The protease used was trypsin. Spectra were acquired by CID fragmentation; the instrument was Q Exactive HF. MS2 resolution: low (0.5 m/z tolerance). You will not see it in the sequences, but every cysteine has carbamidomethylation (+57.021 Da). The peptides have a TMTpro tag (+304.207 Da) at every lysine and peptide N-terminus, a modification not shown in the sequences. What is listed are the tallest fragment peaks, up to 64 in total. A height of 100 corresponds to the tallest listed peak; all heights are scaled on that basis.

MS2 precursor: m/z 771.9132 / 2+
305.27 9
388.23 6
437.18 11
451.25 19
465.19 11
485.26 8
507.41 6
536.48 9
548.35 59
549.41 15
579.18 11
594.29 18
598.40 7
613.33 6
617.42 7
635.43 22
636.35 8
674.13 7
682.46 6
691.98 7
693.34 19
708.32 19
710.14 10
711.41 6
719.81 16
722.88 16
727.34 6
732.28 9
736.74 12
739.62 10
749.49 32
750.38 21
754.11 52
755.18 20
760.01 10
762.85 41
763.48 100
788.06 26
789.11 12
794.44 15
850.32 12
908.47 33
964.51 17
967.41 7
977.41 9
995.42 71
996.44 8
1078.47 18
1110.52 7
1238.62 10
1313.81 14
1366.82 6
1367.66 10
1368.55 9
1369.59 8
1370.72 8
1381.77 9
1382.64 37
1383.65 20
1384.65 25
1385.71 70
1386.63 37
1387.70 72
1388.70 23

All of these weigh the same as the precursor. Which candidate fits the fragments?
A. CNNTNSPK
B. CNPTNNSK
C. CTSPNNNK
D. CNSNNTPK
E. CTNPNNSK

The answer is A, CNNTNSPK.

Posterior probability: 99%
Peaks accounted for:
437.18  a1
451.25  y1
465.19  b1
548.35  y2
549.41  y2 iso1
579.18  b2
617.42  y3-H2O
635.43  y3
636.35  y3 iso1
693.34  b3
749.49  y4
762.85  prec-H2O²⁺
794.44  b4
908.47  b5
964.51  y6
967.41  a6
977.41  b6-H2O
995.42  b6
996.44  b6 iso1
1078.47  y7